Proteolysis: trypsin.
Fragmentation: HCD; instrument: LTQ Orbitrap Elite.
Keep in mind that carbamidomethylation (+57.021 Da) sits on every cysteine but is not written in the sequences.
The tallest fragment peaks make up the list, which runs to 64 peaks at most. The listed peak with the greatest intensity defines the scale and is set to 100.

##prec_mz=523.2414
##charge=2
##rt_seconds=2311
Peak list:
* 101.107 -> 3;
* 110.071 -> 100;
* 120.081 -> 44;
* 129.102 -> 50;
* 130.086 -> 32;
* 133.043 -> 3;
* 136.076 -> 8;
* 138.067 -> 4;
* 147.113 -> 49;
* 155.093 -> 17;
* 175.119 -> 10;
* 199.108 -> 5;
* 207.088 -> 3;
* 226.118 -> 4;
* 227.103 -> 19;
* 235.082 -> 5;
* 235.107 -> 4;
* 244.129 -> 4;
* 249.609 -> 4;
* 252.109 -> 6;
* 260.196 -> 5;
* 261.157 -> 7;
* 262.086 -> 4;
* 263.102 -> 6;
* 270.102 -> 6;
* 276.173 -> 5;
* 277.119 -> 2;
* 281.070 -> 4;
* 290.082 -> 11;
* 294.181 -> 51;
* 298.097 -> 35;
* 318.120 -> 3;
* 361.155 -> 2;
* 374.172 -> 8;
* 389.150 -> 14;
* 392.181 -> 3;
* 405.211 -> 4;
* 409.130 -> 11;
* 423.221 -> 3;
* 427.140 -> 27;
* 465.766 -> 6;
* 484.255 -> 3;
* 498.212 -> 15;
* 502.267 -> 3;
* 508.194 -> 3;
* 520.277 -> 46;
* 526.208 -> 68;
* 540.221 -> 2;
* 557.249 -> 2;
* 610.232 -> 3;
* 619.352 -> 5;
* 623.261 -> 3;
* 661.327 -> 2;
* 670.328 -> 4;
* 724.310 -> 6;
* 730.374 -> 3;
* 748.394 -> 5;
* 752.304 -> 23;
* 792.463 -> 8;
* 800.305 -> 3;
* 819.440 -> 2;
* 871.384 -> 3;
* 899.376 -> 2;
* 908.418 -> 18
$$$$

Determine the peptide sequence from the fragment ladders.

The precursor at m/z 523.2414 with charge 2+ has a neutral mass of 1044.468 Da.

y series (read from the C-terminus; start 19.018, water plus a proton):
y1 147.113: +128.095 = K
y2 294.181: +147.068 = F
y3 423.221: +129.040 = E
y4 520.277: +97.056 = P
y5 619.352: +99.075 = V
y6 748.394: +129.042 = E
y7 908.418: +160.024 = C(+57.02)
Step from the last y ion to MH+: 137.06 = H

b ions read from the N-terminal end; the starting point is a proton (1.007):
b2 298.097: +297.090 = a gap that may be C(+57.02) + H (this step gives no order)
b3 427.140: +129.043 = E
b4 526.208: +99.068 = V
b5 623.261: +97.053 = P
b6 752.304: +129.043 = E
b7 899.376: +147.072 = F
Last b ion to MH+ minus water: 128.09 = K

Record: peptide HCEVPEFK, matched; mass 1044.470 Da, calculated.

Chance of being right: 0.99
Peaks accounted for:
147.113 y1
294.181 y2
423.221 y3
520.277 y4
619.352 y5
748.394 y6
908.418 y7
298.097 b2
427.140 b3
526.208 b4
623.261 b5
752.304 b6
899.376 b7
129.102 y1-H2O
130.086 y1-NH3
276.173 y2-H2O
405.211 y3-H2O
502.267 y4-H2O
730.374 y6-H2O
409.130 b3-H2O
508.194 b4-H2O
270.102 a2
498.212 a4
724.310 a6
871.384 a7
199.108 PE-CO internal
227.103 PE internal
262.086 CE-CO internal
277.119 EF internal
290.082 CE internal
374.172 PEF internal
389.150 CEV internal
101.107 imm. K
110.071 imm. H
120.081 imm. F
133.043 imm. C(cam)